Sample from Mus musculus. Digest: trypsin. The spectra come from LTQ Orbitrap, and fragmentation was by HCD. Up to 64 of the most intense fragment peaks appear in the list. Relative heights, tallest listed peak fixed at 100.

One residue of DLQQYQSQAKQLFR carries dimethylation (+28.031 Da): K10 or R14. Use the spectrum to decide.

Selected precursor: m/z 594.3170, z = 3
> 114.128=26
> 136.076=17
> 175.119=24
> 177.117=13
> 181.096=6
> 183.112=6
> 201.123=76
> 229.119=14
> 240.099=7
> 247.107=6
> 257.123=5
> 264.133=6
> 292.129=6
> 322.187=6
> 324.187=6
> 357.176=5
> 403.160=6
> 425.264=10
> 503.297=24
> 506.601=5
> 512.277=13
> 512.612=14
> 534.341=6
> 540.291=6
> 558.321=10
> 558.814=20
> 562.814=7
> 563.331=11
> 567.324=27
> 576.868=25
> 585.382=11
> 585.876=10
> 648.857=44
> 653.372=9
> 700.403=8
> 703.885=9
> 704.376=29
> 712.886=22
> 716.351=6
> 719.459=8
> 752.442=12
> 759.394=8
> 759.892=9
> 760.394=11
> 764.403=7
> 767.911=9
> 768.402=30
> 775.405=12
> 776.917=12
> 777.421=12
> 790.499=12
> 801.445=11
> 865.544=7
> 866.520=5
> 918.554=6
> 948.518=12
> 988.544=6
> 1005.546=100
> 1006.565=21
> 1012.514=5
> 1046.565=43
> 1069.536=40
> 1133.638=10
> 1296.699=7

The ions y1 at 175.119, y2 at 322.187 and y4 at 563.331 fit K10 and not R14. The site is K10: DLQQYQSQAK(me2)QLFR.

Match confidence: high
Matched peaks: 136.08 (Y immonium); 175.12 (y1); 201.12 (a2); 229.12 (b2); 257.12 (int. QQ); 264.13 (int. QY-CO); 292.13 (int. QY); 322.19 (y2); 357.18 (b3); 503.30 (y8++); 558.32 (y9-H2O++); 558.81 (y9-NH3++); 563.33 (y4); 567.32 (y9++); 648.86 (y10++); 703.89 (y11-H2O++); 704.38 (y11-NH3++); 712.89 (y11++); 719.46 (y5); 767.91 (y12-H2O++); 768.40 (y12-NH3++); 776.92 (y12++); 777.42 (y12++ iso1); 790.50 (y6); 918.55 (y7); 1133.64 (y9); 1296.70 (y10)